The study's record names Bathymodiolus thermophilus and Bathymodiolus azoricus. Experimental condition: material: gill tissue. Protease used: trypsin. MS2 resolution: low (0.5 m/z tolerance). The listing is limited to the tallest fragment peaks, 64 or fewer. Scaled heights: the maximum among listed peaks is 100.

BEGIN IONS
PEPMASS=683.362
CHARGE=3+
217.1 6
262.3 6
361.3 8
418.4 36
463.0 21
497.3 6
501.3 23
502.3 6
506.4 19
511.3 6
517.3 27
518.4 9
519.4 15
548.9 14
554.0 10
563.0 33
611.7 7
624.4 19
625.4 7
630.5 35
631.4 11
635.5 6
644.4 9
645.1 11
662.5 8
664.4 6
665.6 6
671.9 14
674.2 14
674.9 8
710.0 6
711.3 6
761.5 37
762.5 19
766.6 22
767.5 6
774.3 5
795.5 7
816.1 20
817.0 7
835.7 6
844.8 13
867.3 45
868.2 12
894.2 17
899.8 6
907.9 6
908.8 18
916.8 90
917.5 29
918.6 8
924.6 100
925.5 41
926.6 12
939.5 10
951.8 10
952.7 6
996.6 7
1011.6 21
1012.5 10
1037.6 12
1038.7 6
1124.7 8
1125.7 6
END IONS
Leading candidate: SEVGKPIDGQIYMLVGVDK (99%)
Formula: C91H150N22O29S
Theoretical neutral mass: 2047.0660 Da
Explained intensity: 74%
Cleavages seen: 12 of 18
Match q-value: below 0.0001
Precursor neutral mass: 2047.064 Da
Residues the ladder does not order: S1-E2, G4-K5, P6-Q10
Peaks accounted for:
m/z 262.3: y2
m/z 361.3: y3
m/z 418.4: y4
m/z 517.3: y5
m/z 630.5: y6
m/z 761.5: y7
m/z 924.6: y8
m/z 463.0: y8++
m/z 1037.6: y9
m/z 519.4: y9++
m/z 867.3: y16++
m/z 916.8: y17++
m/z 217.1: b2
m/z 501.3: b5
m/z 1011.6: b10
m/z 506.4: b10++
m/z 1124.7: b11
m/z 563.0: b11++
m/z 644.4: b12++
m/z 710.0: b13++
m/z 766.6: b14++
m/z 816.1: b15++
m/z 844.8: b16++
m/z 894.2: b17++
m/z 951.8: b18++
m/z 497.3: b10-H2O++
m/z 635.5: b12-H2O++
m/z 835.7: b16-H2O++
m/z 502.3: b5 M+1
m/z 518.4: y5 M+1
m/z 631.4: y6 M+1
m/z 762.5: y7 M+1
m/z 925.5: y8 M+1
m/z 1012.5: b10 M+1
m/z 1038.7: y9 M+1
m/z 1125.7: b11 M+1